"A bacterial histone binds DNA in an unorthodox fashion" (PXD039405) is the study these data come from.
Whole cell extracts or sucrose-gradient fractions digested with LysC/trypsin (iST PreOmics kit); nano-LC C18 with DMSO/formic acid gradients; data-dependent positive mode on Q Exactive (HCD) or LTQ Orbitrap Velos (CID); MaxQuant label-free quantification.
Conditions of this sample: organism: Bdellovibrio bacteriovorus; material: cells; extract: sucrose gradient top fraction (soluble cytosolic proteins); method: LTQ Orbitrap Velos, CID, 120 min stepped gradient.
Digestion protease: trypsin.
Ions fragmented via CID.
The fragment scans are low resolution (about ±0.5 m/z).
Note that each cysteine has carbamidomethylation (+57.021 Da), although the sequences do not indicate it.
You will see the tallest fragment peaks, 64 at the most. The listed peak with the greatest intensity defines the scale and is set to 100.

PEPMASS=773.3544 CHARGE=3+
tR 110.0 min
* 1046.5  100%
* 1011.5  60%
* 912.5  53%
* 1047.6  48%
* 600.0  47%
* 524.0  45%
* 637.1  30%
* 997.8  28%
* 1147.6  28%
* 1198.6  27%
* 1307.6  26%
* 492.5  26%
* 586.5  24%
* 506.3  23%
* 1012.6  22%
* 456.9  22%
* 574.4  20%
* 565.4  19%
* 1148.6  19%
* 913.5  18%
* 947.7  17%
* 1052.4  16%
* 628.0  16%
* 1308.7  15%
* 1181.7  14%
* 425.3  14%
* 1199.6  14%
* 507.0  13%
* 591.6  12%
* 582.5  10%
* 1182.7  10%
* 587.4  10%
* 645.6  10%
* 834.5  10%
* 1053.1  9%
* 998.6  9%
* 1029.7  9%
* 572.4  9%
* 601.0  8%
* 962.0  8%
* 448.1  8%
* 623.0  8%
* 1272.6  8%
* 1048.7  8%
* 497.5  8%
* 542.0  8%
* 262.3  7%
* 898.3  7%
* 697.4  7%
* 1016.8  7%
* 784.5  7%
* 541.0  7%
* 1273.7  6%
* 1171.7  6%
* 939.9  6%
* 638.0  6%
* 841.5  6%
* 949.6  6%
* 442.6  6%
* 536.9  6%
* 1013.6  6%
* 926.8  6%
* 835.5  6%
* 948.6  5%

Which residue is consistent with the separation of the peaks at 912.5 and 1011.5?
They sit 99.0 apart, and that matches valine (V) (residue mass 99.1).

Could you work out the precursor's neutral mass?
M = (m/z − 1.00728) × 3 = 2317.041 Da.

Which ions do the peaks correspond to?
| m/z | ion |
|---|---|
| 262.3 | y2+ +DK |
| 425.3 | y3+ +Y |
| 834.5 | y6+ +YFV |
| 949.6 | y7+ +D |
| 1046.5 | y8+ +P |
| 524.0 | y8++ |
| 1147.6 | y9+ +T |
| 574.4 | y9++ |
| 1307.6 | y10+ +C |
| 1052.4 | y19++ |
| 784.5 | b8+ |
| 912.5 | b10+ +GA |
| 456.9 | b10++ |
| 1011.5 | b11+ +V |
| 1171.7 | b12+ +C |
| 586.5 | b12++ |
| 1272.6 | b13+ +T |
| 637.1 | b13++ |
| 947.7 | b18++ |
| 497.5 | b11-H2O++ |
| 628.0 | b13-H2O++ |
| 506.3 | b11++ or y4-H2O+ |
| 835.5 | y6+ iso1 |
| 913.5 | b10+ iso1 |
| 1012.6 | b11+ iso1 |
| 1047.6 | y8+ iso1 |
| 1148.6 | y9+ iso1 |
| 1273.7 | b13+ iso1 |
| 1308.7 | y10+ iso1 |

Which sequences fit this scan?
SQAAAHAFGAVCTPDYFVYDK (99%)